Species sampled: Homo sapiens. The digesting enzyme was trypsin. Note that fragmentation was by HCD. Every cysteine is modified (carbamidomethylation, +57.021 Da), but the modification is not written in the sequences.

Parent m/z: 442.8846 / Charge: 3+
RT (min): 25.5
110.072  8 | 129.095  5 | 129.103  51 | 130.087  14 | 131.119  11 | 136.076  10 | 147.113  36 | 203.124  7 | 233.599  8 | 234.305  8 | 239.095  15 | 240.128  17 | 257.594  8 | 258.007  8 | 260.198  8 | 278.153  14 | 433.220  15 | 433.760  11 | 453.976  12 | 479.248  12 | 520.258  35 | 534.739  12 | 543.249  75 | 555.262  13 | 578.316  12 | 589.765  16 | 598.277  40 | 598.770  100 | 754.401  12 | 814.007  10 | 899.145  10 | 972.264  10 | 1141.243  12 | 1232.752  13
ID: LQSDEAKNYMK [0.99]
Formula: C56H91N15O20S; Source protein: Mitogen-activated protein kinase 12 (MAPK12, P53778); Position in protein: 253-263; Organism: Homo sapiens; Precursor neutral mass: 1325.632 Da; Order not shown by the fragments: L1-Q2, S3-E5, A6-K7, N8-Y9
Fragment ions:
110.072  8 (n/a) | 129.095  5 (n/a) | 129.103  51 (y1-H2O) | 130.087  14 (y1-NH3) | 131.119  11 (n/a) | 136.076  10 (imm. Y) | 147.113  36 (y1) | 203.124  7 (n/a) | 233.599  8 (n/a) | 234.305  8 (n/a) | 239.095  15 (n/a) | 240.128  17 (n/a) | 257.594  8 (n/a) | 258.007  8 (n/a) | 260.198  8 (n/a) | 278.153  14 (y2) | 433.220  15 (y7-H2O++) | 433.760  11 (n/a) | 453.976  12 (n/a) | 479.248  12 (n/a) | 520.258  35 (n/a) | 534.739  12 (y9-NH3++) | 543.249  75 (y9++) | 555.262  13 (y4) | 578.316  12 (n/a) | 589.765  16 (n/a) | 598.277  40 (y10-H2O++) | 598.770  100 (y10-NH3++) | 754.401  12 (y6) | 814.007  10 (n/a) | 899.145  10 (n/a) | 972.264  10 (n/a) | 1141.243  12 (n/a) | 1232.752  13 (n/a)